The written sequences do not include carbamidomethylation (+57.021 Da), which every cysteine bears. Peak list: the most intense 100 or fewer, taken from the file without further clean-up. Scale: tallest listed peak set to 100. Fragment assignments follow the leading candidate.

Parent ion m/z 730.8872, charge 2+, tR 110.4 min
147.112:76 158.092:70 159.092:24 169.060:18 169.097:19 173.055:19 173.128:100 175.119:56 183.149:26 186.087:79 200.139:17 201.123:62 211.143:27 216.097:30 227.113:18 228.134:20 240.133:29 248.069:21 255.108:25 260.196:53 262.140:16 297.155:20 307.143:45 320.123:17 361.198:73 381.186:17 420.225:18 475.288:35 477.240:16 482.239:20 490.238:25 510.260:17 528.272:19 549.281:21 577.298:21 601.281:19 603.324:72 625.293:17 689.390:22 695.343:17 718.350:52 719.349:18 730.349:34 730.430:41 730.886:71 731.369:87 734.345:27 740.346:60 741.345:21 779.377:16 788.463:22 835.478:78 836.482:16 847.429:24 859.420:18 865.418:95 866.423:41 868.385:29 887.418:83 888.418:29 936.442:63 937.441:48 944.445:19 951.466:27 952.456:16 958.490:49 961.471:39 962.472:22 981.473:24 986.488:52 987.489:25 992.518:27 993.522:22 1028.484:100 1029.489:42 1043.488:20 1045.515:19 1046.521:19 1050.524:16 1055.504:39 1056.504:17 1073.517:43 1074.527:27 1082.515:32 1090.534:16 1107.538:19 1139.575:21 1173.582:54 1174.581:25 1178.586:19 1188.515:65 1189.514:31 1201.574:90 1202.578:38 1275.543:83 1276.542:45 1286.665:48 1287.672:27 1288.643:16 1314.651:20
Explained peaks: [(147.112, "y1"), (260.196, "y2"), (475.288, "y4"), (740.346, "b5"), (887.418, "b6"), (986.488, "b7"), (1073.517, "b8"), (1201.574, "b9"), (1314.651, "b10"), (227.113, "b2-NH3"), (1055.504, "b8-H2O"), (859.420, "a6"), (958.490, "a7"), (1045.515, "a8"), (1173.582, "a9"), (1286.665, "a10"), (730.886, "parent++"), (159.092, "immonium W"), (741.345, "b5 M+1"), (888.418, "b6 M+1"), (987.489, "b7 M+1"), (1046.521, "a8 M+1"), (1056.504, "b8-H2O M+1"), (1074.527, "b8 M+1"), (1174.581, "a9 M+1"), (1202.578, "b9 M+1"), (1287.672, "a10 M+1")]
Candidates:
  SRFWYFVSQLK 0.99
Modifications: none
Formula: C72H101N17O16
Share of listed intensity explained: 30%
Bond coverage: 6 of 10
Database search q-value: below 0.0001
Source protein: Large ribosomal subunit protein eL20 (RPL18A, Q02543)
Protein's organism: Homo sapiens
Observed mass: 1459.760 Da

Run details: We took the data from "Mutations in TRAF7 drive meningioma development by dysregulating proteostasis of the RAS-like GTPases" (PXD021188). Species sampled: Homo sapiens. Experimental condition: material: primary meningeal cells; extract: tryptic digest, total proteome. The peptides result from digestion with trypsin. Mass spectrometer: Q Exactive HF.